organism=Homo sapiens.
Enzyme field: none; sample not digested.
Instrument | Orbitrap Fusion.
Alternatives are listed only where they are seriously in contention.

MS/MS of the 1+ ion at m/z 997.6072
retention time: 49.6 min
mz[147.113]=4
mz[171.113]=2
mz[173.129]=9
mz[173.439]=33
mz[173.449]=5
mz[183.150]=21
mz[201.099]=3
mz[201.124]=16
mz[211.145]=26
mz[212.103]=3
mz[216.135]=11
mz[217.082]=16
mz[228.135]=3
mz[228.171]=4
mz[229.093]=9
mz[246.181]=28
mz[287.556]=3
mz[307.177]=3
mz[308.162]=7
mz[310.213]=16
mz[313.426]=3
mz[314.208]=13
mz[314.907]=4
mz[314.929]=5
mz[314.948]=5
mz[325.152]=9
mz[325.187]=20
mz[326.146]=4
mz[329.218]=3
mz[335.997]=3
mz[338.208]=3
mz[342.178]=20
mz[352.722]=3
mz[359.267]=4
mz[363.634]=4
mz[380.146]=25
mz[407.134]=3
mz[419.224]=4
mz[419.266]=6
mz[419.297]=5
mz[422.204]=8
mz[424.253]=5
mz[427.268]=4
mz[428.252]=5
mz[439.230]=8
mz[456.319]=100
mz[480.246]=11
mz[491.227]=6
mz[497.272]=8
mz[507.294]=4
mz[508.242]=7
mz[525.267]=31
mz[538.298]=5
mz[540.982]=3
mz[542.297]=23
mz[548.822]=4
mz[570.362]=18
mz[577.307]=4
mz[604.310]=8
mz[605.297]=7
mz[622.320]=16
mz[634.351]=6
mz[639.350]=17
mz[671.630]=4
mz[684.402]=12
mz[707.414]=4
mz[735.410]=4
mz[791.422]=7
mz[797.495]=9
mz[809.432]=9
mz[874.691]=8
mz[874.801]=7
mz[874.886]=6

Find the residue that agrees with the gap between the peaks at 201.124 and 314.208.
Taking the difference yields 113.084, in agreement with leucine or isoleucine (L/I), residue mass 113.084.

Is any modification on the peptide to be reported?
Modifications to report: none.

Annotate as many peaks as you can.
147.11: y1, 246.18: y2, 359.27: y3, 456.32: y4, 570.36: y5, 684.40: y6, 797.50: y7, 201.12: b2, 314.21: b3, 428.25: b4, 542.30: b5, 639.35: b6, 228.17: y2-H2O, 525.27: b5-NH3, 622.32: b6-NH3, 735.41: b7-NH3, 173.13: a2, 183.15: int(PI-CO), 201.10: int(NN-CO), 211.15: int(PI), 212.10: int(NP), 228.14: int(LN), 229.09: int(NN), 310.21: int(PIV), 325.19: int(NPI), 326.15: int(NNP), 342.18: int(LNN), 424.25: int(NPIV), 439.23: int(LNNP)

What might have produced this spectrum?
SILNNPIVK, high

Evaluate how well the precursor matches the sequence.
Referenced to the computed m/z of 997.6041, the error is +3.2 ppm.

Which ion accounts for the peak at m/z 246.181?
The signal at m/z 246.181 corresponds to y2, namely the last 2 residues (VK), charge 1+.

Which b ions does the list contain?
b2, b3, b4, b5 and b6.